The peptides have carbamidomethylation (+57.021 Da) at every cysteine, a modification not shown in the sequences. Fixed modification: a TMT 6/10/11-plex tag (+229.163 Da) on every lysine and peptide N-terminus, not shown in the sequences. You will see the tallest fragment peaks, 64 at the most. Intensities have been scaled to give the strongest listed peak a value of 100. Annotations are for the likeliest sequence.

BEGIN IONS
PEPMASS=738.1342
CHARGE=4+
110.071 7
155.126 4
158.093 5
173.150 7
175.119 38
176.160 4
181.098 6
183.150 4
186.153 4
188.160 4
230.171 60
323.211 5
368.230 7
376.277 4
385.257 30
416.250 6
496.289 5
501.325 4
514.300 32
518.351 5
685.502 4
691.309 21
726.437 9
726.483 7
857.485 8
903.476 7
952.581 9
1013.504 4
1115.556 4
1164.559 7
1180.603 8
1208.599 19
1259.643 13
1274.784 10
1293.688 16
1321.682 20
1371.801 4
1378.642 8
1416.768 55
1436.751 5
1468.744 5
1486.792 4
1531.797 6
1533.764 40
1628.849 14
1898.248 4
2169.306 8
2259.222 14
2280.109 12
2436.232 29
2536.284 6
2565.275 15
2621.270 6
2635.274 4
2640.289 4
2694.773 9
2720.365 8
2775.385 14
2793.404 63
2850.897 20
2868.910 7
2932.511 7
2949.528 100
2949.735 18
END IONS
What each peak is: {"175.119": "y1", "385.257": "y3", "514.300": "y4", "1416.768": "y10", "1531.797": "y11", "1628.849": "y12", "2259.222": "y15", "416.250": "b1", "691.309": "b3", "1208.599": "b5", "1321.682": "b6", "1533.764": "b8", "2436.232": "b14", "2565.275": "b15", "158.093": "y1-NH3", "368.230": "y3-NH3", "496.289": "y4-H2O", "1180.603": "a5", "1293.688": "a6", "2949.528": "p", "230.171": "cleaved tag"}
Top hit: WCDCKLPN[Deamidated]SKQSQDEPLR
Match confidence: high
Other contenders: -
Elemental formula: C118[13C]12H208N31[15N]3O39S2
Backbone bonds with an ion: 9 of 17
Protein: TAR DNA-binding protein 43 (TARDBP, Q13148)

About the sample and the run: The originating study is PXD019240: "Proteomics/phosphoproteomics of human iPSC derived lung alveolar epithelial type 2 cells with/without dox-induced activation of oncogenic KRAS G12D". The sample was taken from Homo sapiens. Sample conditions: strain: iPSC line with NKX2-1 GFP and SFTPC tdTomato reporters; material: iPSC-derived alveolar epithelial type 2 cells; genotype: doxycycline-inducible KRAS G12D in AAVS1; extract: whole proteome; tmt mix: doxycycline vs vehicle. Digestion protease: trypsin. Run on Q Exactive HF-X. Peaks come from MaxQuant's processed lists, in which most multiply charged fragments are given as 1+.